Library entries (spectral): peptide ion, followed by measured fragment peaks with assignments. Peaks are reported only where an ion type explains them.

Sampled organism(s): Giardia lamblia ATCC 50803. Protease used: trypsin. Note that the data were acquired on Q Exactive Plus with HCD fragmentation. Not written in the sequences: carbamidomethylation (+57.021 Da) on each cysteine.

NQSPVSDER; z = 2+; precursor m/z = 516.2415
72.082:0.23 Imm-V
84.045:0.09 Imm-E-H2O
87.056:0.30 a1
88.040:0.17 Imm-D
101.071:0.07 Imm-Q
102.055:0.08 Imm-E
159.113:0.04 int(VS-CO)
169.134:0.05 int(PV-CO)
175.119:0.21 y1
187.108:0.03 int(VS)
197.128:0.04 int(PV)
215.116:0.04 a2
225.098:0.05 b2-H2O
226.082:0.56 b2-NH3
243.109:0.88 b2
286.150:0.04 y2-H2O
304.162:0.59 y2
312.130:0.06 b3-H2O
313.113:0.09 b3-NH3
330.141:0.21 b3
351.674:0.19 y6²⁺
386.185:0.04 y7-H2O²⁺
399.189:0.04 int(PVSD)
419.186:0.06 y3
450.213:0.05 y8-H2O²⁺
506.221:0.22 y4
605.292:0.09 y5
702.342:1.00 y6
771.362:0.06 y7-H2O
772.347:0.03 y7-NH3
789.374:0.84 y7
How sure: 99%